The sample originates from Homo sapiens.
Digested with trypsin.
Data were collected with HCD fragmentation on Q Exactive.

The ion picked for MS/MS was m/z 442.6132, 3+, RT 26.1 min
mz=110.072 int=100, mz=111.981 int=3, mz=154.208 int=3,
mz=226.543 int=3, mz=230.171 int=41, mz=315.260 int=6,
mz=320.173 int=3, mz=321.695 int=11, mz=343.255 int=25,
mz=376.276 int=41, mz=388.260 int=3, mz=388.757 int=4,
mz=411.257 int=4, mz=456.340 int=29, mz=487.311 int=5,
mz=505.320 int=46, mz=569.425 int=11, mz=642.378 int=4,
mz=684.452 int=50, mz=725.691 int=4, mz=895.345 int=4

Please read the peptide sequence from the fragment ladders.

Precursor neutral mass is 1324.818 Da (m/z 442.6132, charge state 3+).

Take water plus a proton (19.018) as the start and read the y series from the C-terminus:
y1 376.276: +357.258 = K(+229.16)
y2 505.320: +129.044 = E
y3 642.378: +137.058 = H
Gap from the last y ion to MH+: 683.45 = a gap that this step does not resolve

b ions read from the N-terminal end; the starting point is a proton (1.007):
b1 343.255: +342.248 = L/I with the terminal +229.16
b2 456.340: +113.085 = L/I
b3 569.425: +113.085 = L/I
b4 684.452: +115.027 = D
MH+ minus water minus the last b ion: 623.36 = a gap that this step does not resolve

We match the spectrum to [TMT6plex]-ILLDHEK[TMT6plex], calculated mass 1324.812 Da. The ladders do not distinguish L from I.

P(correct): 99%
Fragment ions:
110.072,imm. H
230.171,tag ion
315.260,a1
321.695,y3^2
343.255,b1
376.276,y1
411.257,b5^2
456.340,b2
487.311,y2-H2O
505.320,y2
569.425,b3
642.378,y3
684.452,b4